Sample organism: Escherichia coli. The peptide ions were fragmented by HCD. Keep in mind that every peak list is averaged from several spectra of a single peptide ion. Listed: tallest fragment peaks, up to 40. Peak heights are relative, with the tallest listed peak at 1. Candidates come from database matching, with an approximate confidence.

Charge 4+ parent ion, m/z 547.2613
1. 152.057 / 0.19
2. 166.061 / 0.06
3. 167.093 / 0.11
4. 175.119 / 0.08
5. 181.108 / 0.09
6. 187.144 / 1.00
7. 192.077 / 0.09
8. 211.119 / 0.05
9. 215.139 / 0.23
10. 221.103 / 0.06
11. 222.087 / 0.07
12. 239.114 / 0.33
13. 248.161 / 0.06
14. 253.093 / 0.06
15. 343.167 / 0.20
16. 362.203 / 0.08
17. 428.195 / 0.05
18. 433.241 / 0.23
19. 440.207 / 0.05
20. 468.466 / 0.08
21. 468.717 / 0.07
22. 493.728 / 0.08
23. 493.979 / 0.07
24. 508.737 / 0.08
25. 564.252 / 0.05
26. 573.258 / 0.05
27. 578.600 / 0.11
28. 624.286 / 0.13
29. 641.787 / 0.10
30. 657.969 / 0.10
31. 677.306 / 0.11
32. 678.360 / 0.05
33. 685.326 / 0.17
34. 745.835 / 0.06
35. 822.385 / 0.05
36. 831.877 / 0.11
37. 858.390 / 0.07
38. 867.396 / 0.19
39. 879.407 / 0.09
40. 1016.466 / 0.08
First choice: TLTHATAHAHEHGHHDAGGTK
Confidence in the match: 99%
Modifications: none; Chemical formula: C91H136N34O30; Calculated monoisotopic mass: 2185.0162 Da; Share of listed intensity explained: 86%; Backbone bonds with an ion: 15 of 20; Organism: Escherichia coli
Peak annotations: a2 at 187.144, TH-28 internal at 211.119, b2 at 215.139, TH-18 internal at 221.103, TH internal at 239.114, y2 at 248.161, HD internal at 253.093, y7^2 at 343.167, y4 at 362.203, y12^3 at 428.195, y5 at 433.241, y9^2 at 440.207, y18^4 at 468.466, y18^4+i at 468.717, y19^4 at 493.728, y19^4+i at 493.979, y10^2 at 508.737, y11-18^2 at 564.252, y11^2 at 573.258, y17^3 at 578.600, y18^3 at 624.286, y12^2 at 641.787, y19^3 at 657.969, y13^2 at 677.306, b7-18 at 678.360, y7 at 685.326, y14^2 at 745.835, y8 at 822.385, y16^2 at 831.877, y17-18^2 at 858.390, y17^2 at 867.396, y9 at 879.407, y10 at 1016.466